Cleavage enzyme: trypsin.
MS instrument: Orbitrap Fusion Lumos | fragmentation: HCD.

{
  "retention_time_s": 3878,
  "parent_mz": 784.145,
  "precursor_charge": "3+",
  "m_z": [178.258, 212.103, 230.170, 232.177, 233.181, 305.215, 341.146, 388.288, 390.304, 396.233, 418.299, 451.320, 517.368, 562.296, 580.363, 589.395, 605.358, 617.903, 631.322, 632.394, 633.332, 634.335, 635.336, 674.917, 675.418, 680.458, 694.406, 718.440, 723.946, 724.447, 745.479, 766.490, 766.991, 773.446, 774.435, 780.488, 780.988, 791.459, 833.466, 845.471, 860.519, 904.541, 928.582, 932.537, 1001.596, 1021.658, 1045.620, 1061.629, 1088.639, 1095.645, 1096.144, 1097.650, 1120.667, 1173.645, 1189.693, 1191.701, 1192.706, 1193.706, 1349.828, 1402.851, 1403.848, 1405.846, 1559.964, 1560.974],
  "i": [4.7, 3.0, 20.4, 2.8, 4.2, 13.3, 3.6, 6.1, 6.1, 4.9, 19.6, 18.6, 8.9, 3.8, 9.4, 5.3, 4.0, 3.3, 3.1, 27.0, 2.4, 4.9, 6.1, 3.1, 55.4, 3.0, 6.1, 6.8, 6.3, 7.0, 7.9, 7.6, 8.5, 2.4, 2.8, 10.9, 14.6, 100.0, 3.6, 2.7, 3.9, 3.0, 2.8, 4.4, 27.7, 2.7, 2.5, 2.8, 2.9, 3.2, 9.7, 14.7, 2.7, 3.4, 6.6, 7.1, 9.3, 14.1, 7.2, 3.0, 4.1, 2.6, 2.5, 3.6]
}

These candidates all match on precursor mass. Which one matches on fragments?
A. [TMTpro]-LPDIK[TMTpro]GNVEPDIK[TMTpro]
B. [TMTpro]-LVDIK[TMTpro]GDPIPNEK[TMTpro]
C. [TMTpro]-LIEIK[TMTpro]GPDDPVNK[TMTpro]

B, that is, [TMTpro]-LVDIK[TMTpro]GDPIPNEK[TMTpro]. Number of matched b and y ions: 2 for A, 19 for B and 3 for C.

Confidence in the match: 0.99
Marked peaks:
451.320 y1
580.363 y2
694.406 y3
791.459 y4
396.233 y4(2+)
904.541 y5
1001.596 y6
1173.645 y8
418.299 b1
517.368 b2
632.394 b3
745.479 b4
589.395 b5(2+)
617.903 b6(2+)
1349.828 b7
675.418 b7(2+)
723.946 b8(2+)
1559.964 b9
780.488 b9(2+)
773.446 y4-H2O
774.435 y4-NH3
390.304 a1
212.103 internal PN
341.146 internal PNE
605.358 internal K[TMTpro]GD
718.440 internal DIK[TMTpro]G
305.215 intact tag
724.447 b8(2+) isotope
780.988 b9(2+) isotope
1560.974 b9 isotope